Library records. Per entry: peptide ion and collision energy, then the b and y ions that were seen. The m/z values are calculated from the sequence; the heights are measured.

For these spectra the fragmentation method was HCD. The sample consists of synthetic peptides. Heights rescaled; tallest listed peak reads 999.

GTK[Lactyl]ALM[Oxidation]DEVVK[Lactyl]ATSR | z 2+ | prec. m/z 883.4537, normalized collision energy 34
159.076 54 b_2
175.119 653 y_1
262.151 111 y_2
359.193 556 b_3
363.199 340 y_3
430.230 362 b_4
434.236 598 y_4
543.314 49 b_5
634.352 660 y_5
733.420 576 y_6
804.419 94 y_13(2+)
832.489 371 y_7
934.419 55 b_8
961.531 531 y_8
1076.558 999 y_9
1223.594 455 y_10
1336.678 450 y_11
1407.715 325 y_12

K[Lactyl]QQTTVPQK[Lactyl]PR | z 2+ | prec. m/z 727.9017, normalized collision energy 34
175.119 65 y_1
272.172 99 y_2
329.182 296 b_2
349.203 18 y_5(2+)
457.241 90 b_3
472.288 43 y_3
558.288 36 b_4
600.346 21 y_4
697.399 999 y_5
758.404 14 b_6
796.468 157 y_6
897.515 258 y_7
998.563 376 y_8
1126.621 529 y_9
1254.680 43 y_10

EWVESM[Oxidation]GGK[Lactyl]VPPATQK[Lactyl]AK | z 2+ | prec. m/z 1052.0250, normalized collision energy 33
147.113 39 y_1
218.150 16 y_2
316.129 66 b_2
415.198 43 b_3
418.266 50 y_3
544.240 22 b_4
647.372 38 y_5
815.462 84 y_7
912.515 999 y_8
1011.583 107 y_9
1092.467 22 b_9
1268.721 21 y_11
1325.742 59 y_12

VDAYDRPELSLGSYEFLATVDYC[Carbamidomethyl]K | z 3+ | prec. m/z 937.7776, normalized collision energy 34
147.113 484 y_1
215.103 348 b_2
286.140 325 b_3
307.143 957 y_2
470.207 645 y_3
585.234 801 y_4
684.302 386 y_5
720.331 230 b_6
785.350 763 y_6
848.397 169 b_15(2+)
856.387 999 y_7
946.427 204 b_8
969.471 594 y_8
1059.510 306 b_9
1116.539 519 y_9
1146.543 421 b_10
1245.582 280 y_10
1259.627 320 b_11
1316.648 199 b_12
1403.680 549 b_13

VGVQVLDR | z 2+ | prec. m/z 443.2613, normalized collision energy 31
157.097 602 b_2
175.119 456 y_1
256.166 135 b_3
290.146 149 y_2
315.682 37 y_5(2+)
365.216 77 y_6(2+)
384.224 196 b_4
393.727 7 y_7(2+)
403.230 440 y_3
483.293 17 b_5
502.298 919 y_4
630.357 999 y_5
711.404 3 b_7
729.425 250 y_6
786.447 752 y_7

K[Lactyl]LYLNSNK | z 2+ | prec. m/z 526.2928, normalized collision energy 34
147.113 221 y_1
261.156 131 y_2
314.207 272 b_2
348.188 211 y_3
453.240 15 b_7(2+)
462.231 309 y_4
477.271 263 b_3
575.315 309 y_5
704.398 16 b_5
738.378 999 y_6

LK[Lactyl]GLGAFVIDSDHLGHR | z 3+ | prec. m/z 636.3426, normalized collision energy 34
175.119 262 y_1
310.175 103 y_5(2+)
312.178 68 y_2
314.207 322 b_2
367.688 17 y_6(2+)
369.199 243 y_3
371.229 405 b_3
411.204 83 y_7(2+)
468.718 64 y_8(2+)
482.283 163 y_4
484.313 21 b_4
525.260 130 y_9(2+)
574.794 137 y_10(2+)
612.372 48 b_6
619.342 393 y_5
648.328 167 y_11(2+)
683.847 55 y_12(2+)
712.357 246 y_13(2+)
713.372 33 b_13(2+)
734.369 101 y_6
759.440 59 b_7
768.900 72 y_14(2+)
797.410 307 y_15(2+)
798.425 81 b_15(2+)
821.401 391 y_7
858.508 21 b_8
897.468 63 y_16(2+)
936.428 745 y_8
1049.512 999 y_9
1148.581 459 y_10
1295.649 246 y_11
1366.686 22 y_12
1423.708 62 y_13

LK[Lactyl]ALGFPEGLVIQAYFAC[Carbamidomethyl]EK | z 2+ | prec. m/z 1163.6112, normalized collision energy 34
147.113 116 y_1
314.207 794 b_2
385.245 999 b_3
555.350 116 b_5

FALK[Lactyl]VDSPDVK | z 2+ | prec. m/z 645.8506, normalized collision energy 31
147.113 366 y_1
219.113 980 b_2
246.181 442 y_2
316.194 96 b_5(2+)
332.197 113 b_3
361.208 22 y_3
380.198 11 y_7(2+)
458.261 292 y_4
480.256 159 y_8(2+)
523.264 25 b_9(2+)
532.313 176 b_4
536.798 356 y_9(2+)
545.293 493 y_5
572.316 50 y_10(2+)
631.381 78 b_5
660.320 711 y_6
746.408 23 b_6
759.388 999 y_7
833.440 64 b_7
959.504 586 y_8
1045.520 21 b_9
1072.589 390 y_9
1143.626 107 y_10